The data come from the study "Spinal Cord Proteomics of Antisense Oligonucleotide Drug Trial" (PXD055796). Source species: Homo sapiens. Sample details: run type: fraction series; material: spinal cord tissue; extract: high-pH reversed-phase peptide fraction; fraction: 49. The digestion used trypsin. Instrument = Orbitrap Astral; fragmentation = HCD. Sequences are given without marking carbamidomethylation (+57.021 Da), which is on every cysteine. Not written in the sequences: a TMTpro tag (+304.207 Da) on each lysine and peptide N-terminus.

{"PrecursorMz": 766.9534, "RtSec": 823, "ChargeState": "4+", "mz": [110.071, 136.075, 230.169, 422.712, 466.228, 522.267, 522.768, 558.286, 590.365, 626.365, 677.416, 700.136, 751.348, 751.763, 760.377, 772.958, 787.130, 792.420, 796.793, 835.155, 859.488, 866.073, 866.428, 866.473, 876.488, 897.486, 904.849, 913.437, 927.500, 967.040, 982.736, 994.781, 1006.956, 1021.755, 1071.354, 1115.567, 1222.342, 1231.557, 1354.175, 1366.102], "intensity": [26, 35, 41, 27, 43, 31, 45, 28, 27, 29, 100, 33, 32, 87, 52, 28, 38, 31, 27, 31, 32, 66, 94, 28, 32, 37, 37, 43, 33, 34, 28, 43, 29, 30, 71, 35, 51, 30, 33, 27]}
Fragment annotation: immonium Y = 136.075, y3 = 677.416, b5-H2O = 913.437, b7 = 1115.567
Matches:
1. M[Oxidation]TYQSIAIVFGPTLLKPEK (60%)
Measured neutral mass: 3063.784 Da